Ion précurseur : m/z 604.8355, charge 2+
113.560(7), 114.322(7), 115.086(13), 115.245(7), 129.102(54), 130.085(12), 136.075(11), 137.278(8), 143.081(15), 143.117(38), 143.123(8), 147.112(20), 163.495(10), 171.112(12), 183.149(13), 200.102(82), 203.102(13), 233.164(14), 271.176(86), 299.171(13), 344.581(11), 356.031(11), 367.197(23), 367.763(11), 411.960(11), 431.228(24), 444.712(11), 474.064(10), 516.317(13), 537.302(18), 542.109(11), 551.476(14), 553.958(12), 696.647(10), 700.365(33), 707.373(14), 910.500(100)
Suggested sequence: AAGVPIYGIYGK (confident, 99%)
Theoretical neutral mass: 1207.6601 Da | Precursor mass error: -3.0 ppm | Intensity explained: 73% | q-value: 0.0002 | Source protein: Peptidase family S33 (Fjoh_0592, A5FMD7) | Protein positions: 234-245 | Protein's organism: Flavobacterium johnsoniae | Measured neutral mass: 1207.656 Da
Marked peaks:
113.560(7) "unknown", 114.322(7) "unknown", 115.086(13) "a2", 115.245(7) "unknown", 129.102(54) "y1-H2O", 130.085(12) "y1-NH3", 136.075(11) "Y immonium", 137.278(8) "unknown", 143.081(15) "b2", 143.117(38) "GI-CO internal", 143.123(8) "unknown", 147.112(20) "y1", 163.495(10) "unknown", 171.112(12) "GI internal", 183.149(13) "unknown", 200.102(82) "b3", 203.102(13) "unknown", 233.164(14) "unknown", 271.176(86) "a4", 299.171(13) "b4", 344.581(11) "unknown", 356.031(11) "unknown", 367.197(23) "y3", 367.763(11) "unknown", 411.960(11) "unknown", 431.228(24) "PIYG internal", 444.712(11) "unknown", 474.064(10) "unknown", 516.317(13) "unknown", 537.302(18) "y5", 542.109(11) "unknown", 551.476(14) "unknown", 553.958(12) "unknown", 696.647(10) "unknown", 700.365(33) "y6", 707.373(14) "PIYGIY internal", 910.500(100) "y8"

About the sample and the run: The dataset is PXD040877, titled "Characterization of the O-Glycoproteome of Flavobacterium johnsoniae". Source organism: Flavobacterium johnsoniae UW101. Recorded for this sample: strain: UW101; extract: SDS-PAGE gel bands, trypsin digest. The proteins had been digested by trypsin. MS used: Orbitrap Fusion Lumos.